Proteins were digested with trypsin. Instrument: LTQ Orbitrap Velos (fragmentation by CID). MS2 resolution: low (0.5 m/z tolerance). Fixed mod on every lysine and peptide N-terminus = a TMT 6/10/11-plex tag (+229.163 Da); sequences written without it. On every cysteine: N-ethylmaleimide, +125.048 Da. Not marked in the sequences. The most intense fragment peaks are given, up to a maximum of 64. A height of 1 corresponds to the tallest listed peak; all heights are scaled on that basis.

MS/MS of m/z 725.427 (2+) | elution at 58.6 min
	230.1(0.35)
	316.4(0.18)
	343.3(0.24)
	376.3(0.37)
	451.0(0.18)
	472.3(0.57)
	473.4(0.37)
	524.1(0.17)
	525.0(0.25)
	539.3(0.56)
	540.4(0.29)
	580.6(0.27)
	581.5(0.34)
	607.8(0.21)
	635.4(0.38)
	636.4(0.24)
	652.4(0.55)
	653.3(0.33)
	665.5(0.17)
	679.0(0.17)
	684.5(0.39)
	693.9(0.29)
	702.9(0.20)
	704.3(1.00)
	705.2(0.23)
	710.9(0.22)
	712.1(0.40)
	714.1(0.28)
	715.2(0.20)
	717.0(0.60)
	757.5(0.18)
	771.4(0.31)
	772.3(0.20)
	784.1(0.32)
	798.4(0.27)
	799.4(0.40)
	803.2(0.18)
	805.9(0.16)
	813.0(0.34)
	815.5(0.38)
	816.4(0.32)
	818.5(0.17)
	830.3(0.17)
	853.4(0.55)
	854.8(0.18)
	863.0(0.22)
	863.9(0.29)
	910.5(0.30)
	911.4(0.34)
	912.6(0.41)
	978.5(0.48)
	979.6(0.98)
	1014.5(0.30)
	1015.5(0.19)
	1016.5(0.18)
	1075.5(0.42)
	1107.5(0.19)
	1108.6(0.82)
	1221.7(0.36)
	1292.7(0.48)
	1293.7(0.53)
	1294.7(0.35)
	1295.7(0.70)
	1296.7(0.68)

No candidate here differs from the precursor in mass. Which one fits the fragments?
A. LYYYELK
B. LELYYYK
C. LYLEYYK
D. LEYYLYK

D, i.e. LEYYLYK. The counts of b and y ions that match are 4 for A, 7 for B, 6 for C and 11 for D.

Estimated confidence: 99%
Fragment annotation: 343.3: b1; 376.3: y1; 472.3: b2; 539.3: y2; 635.4: b3; 652.4: y3; 798.4: b4; 815.5: y4; 911.4: b5; 978.5: y5; 1107.5: y6